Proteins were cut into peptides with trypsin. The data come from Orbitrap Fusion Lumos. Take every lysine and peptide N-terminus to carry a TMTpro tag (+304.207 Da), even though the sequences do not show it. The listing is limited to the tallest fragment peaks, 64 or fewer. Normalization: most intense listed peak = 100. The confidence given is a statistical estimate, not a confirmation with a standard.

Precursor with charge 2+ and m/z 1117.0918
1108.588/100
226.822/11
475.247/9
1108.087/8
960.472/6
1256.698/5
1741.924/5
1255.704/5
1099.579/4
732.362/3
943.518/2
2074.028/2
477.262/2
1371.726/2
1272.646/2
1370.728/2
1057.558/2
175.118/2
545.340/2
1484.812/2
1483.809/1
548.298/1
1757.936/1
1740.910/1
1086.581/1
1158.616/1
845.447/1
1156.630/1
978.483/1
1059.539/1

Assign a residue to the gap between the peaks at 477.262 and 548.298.
Between the peaks lies a gap of 71.036, matching alanine (A), for which the residue mass is 71.037.

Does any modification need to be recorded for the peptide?
Yes, this peptide has oxidation on W4.

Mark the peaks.
1108.087: p-H2O 2+
960.472: b6-H2O
1256.698: y12 isotope
1255.704: y12
732.362: b4-H2O
943.518: y9
477.262: b2
1371.726: y13 isotope
1272.646: b9-H2O
1370.728: y13
1057.558: y10
175.118: y1
545.340: y5
1484.812: y14 isotope
1483.809: y14
548.298: b3
1158.616: b8-H2O
845.447: b5-H2O
1156.630: y11
978.483: b6
1059.539: b7-H2O

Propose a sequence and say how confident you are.
  GDAW[Oxidation]IDVVNPATEAVISR 0.90